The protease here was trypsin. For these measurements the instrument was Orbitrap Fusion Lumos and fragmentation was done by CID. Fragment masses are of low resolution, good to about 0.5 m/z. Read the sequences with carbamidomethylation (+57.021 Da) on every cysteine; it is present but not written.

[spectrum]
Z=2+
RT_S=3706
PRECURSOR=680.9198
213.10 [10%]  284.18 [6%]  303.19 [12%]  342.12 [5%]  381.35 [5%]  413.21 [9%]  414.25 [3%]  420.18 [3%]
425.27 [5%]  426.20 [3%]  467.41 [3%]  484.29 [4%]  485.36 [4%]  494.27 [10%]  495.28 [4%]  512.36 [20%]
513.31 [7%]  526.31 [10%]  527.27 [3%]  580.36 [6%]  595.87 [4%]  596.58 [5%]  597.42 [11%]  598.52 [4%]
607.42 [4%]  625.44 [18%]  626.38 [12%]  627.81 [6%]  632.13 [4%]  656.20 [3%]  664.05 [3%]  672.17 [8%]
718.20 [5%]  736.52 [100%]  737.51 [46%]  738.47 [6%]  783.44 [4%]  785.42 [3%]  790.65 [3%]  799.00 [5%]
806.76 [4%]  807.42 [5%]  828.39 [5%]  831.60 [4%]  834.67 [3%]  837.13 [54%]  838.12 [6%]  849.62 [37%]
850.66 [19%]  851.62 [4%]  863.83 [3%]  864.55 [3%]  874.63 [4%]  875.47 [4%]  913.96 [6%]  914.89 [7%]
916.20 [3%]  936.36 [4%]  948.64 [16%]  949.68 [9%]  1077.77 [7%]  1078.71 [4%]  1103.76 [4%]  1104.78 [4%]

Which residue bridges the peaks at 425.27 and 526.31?
Peak-to-peak difference 101.04; matches threonine (T), residue mass 101.05.

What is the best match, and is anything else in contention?
GLLEVLPLTHIR
Reliability: very strong
Close rivals: n/a

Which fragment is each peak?
y6 (736.52), y6 isotope (737.51), y7 (849.62), b5 (512.36), y7 isotope (850.66), b6 (625.44), y8 (948.64), a6 (597.42), b5-H2O (494.27), y4 (526.31), b4 (413.21), y8 isotope (949.68), precursor-H2O++ (672.17), y9 (1077.77), b5 isotope (513.31), b3 (284.18), y3 (425.27), a5 (484.29), y10++ (595.87), b5-H2O isotope (495.28), y7-H2O (831.60), b6-H2O (607.42), y9 isotope (1078.71), b4 isotope (414.25), y4 isotope (527.27)

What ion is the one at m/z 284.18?
Assignment for m/z 284.18: b3, i.e. the first 3 residues (GLL), charge 1+.

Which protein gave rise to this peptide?
ATP-binding protein (L860_03290, A0A9X5LTL9), residues 342 to 353; it is shared, with other genes numbering 1.

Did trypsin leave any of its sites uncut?
No missed cleavages.

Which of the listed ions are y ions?
y3, y4, y6, y7, y8, y9 and y10.